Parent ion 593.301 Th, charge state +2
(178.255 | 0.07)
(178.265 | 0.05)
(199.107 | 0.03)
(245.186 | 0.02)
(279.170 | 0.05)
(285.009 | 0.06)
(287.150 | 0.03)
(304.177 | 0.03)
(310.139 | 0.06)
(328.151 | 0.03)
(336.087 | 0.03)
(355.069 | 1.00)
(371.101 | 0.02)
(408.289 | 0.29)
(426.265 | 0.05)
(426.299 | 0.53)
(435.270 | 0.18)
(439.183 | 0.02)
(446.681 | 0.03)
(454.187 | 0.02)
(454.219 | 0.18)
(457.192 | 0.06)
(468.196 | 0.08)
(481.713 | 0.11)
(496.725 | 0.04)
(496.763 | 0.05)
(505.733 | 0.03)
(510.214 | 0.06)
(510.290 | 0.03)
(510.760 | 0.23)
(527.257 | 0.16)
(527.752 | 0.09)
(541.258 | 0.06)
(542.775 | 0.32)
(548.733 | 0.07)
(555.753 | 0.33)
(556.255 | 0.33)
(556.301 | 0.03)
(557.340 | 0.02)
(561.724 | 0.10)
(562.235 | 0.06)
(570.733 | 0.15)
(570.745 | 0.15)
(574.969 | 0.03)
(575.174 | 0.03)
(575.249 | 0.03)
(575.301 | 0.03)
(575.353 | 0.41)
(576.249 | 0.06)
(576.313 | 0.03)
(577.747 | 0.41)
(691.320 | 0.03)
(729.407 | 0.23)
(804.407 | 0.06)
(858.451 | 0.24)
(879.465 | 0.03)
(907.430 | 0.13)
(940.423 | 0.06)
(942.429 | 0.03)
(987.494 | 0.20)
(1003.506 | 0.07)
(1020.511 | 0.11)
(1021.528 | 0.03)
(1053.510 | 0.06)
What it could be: {"TPEEFFRIF": "99%"}
Explained intensity: 27%; Cleavages seen: 7 of 8; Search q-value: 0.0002; Taxon: Homo sapiens; Stretches of unproven order: none
Fragment ions: 199.107 b2, 279.170 y2, 310.139 b3-H2O, 328.151 b3, 435.270 y3, 439.183 b4-H2O, 454.219 b7²⁺, 457.192 b4, 510.760 b8²⁺, 542.775 y8²⁺, 729.407 y5, 858.451 y6, 907.430 b7, 987.494 y7, 1020.511 b8

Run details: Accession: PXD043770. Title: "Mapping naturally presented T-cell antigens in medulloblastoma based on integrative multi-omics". Species of origin: Homo sapiens. Experimental condition: material: brain tumor tissue; clinical group: medulloblastoma; extract: HLA class I immunoprecipitation (W6/32). Protease treatment was omitted before the peptides were measured. Measured on Orbitrap Fusion Lumos (CID).